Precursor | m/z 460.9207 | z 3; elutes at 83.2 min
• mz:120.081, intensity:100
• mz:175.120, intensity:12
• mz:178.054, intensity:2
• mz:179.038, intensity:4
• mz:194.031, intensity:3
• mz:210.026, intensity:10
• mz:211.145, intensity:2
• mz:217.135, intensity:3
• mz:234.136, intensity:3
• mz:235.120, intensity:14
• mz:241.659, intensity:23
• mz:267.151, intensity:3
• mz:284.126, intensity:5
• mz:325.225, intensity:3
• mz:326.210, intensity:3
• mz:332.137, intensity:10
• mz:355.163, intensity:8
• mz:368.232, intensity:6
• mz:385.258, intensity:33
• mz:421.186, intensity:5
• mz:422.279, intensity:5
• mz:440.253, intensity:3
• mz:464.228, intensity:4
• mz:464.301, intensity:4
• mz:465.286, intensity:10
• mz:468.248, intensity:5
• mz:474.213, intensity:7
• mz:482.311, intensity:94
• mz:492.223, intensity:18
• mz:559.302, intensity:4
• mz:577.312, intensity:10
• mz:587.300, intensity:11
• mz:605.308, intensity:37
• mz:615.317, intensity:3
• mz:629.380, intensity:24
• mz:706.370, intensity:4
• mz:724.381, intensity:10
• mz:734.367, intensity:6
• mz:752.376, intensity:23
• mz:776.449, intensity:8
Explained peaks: 175.120 (y1 +R); 385.258 (y3 +PL); 482.311 (y4 +P); 241.659 (y4²⁺); 629.380 (y5 +F); 776.449 (y6 +F); 235.120 (b2 +HP); 421.186 (b4 +DA); 492.223 (b5 +A); 605.308 (b6 +L); 752.376 (b7 +F); 368.232 (y3-NH3); 464.301 (y4-H2O); 465.286 (y4-NH3); 332.137 (b3-H2O); 474.213 (b5-H2O); 587.300 (b6-H2O); 734.367 (b7-H2O); 464.228 (a5); 577.312 (a6); 724.381 (a7); 211.145 (internal PL); 284.126 (internal PDA); 355.163 (internal PDAA); 468.248 (internal PDAAL); 615.317 (internal PDAALF); 120.081 (immonium F)
Peptide: HPDAALFFPPLR - 99%
Mods: none | Chemical formula: C67H97N17O15 | Calculated mass: 1379.7350 Da | Precursor mass error: +3.8 ppm | Bonds covered: 8 of 11 | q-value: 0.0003 | Protein's organism: Homo sapiens

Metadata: Organism(s): Homo sapiens. Recorded for this sample: material: decellularized lung tissue. enzyme=trypsin. Run on Orbitrap Fusion Lumos, fragmented with HCD.